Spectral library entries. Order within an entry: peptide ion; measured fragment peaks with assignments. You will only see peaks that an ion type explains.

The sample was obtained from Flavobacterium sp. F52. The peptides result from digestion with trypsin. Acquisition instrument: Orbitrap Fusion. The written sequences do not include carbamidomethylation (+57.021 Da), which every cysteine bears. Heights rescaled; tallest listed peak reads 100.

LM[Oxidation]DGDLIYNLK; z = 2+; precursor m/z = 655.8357
mz=374.243 int=22.6 <y3+>
mz=537.305 int=52.8 <y4+>
mz=567.295 int=26.0 <y10-CH4SO++>
mz=599.295 int=89.8 <y10++>
mz=647.321 int=26.6 <precursor-NH3++>
mz=650.386 int=22.8 <y5+>
mz=710.372 int=19.6 <b7-CH4SO+>
mz=763.479 int=46.2 <y6+>
mz=878.490 int=33.4 <y7+>
mz=935.519 int=32.8 <y8+>
mz=1033.515 int=21.0 <y9-NH3+>
mz=1050.548 int=100.0 <y9+>
Match probability: 99%

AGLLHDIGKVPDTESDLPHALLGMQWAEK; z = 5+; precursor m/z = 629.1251
mz=258.145 int=12.8 <y2-H2O+>
mz=347.192 int=21.8 <y3+>
mz=443.176 int=12.4 <internal-PDTE>
mz=502.794 int=43.9 <b10++>
mz=533.269 int=86.7 <y4+>
mz=607.312 int=19.6 <b6+>
mz=608.829 int=12.9 <b12++>
mz=643.328 int=50.6 <y5-H2O+>
mz=644.304 int=25.3 <y5-NH3+>
mz=650.362 int=29.4 <b13-H2O++>
mz=659.359 int=13.8 <b13++>
mz=659.862 int=15.1 <b13++ isotope>
mz=661.331 int=37.7 <y5+>
mz=666.006 int=100.0 <b19+++>
mz=689.685 int=95.6 <b20+++>
mz=713.341 int=16.9 <y19+++>
mz=720.403 int=29.3 <b7+>
mz=727.379 int=24.2 <b21+++>
mz=727.718 int=51.7 <b21+++ isotope>
mz=784.083 int=32.8 <b23+++>
mz=824.913 int=28.8 <b16++>
mz=848.434 int=15.5 <y15++>
mz=849.397 int=32.2 <y7+>
mz=881.451 int=23.4 <b17++>
mz=881.954 int=28.6 <b17++ isotope>
mz=1004.592 int=29.2 <b10+>
Match probability: 99%